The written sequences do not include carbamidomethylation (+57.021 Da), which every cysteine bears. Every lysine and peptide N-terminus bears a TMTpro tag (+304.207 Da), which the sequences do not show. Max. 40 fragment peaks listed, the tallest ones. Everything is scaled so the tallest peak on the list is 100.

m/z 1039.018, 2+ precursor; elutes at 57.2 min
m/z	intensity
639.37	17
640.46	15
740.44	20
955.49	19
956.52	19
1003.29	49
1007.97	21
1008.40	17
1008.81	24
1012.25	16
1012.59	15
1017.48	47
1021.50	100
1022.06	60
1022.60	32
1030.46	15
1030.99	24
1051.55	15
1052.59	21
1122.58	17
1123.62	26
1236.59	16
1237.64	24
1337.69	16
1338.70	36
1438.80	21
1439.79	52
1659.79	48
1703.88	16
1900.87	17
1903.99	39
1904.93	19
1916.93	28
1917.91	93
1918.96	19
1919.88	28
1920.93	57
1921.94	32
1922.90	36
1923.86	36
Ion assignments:
1051.55: y10
1122.58: y11 +A
1236.59: y12 +N
1337.69: y13 +T
1438.80: y14 +T
639.37: b3 +NGY
740.44: b4 +T
955.49: b6 +TN
1008.40: b7-H2O
1030.99: precursor-NH3++
Ranking:
- NGYTTNAGNTFTGVAER (prob. 0.90)
Mods: only the fixed ones; From protein: D-alanyl-D-alanine carboxypeptidase (KY5_4949c, A0A291QEN1); Position in protein: 266-282

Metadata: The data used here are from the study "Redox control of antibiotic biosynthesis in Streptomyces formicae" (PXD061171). Sampled organism(s): Streptomyces formicae. Proteolytic enzyme: trypsin. Instrument: Orbitrap Eclipse, CID. Fragment masses are of low resolution, good to about 0.5 m/z.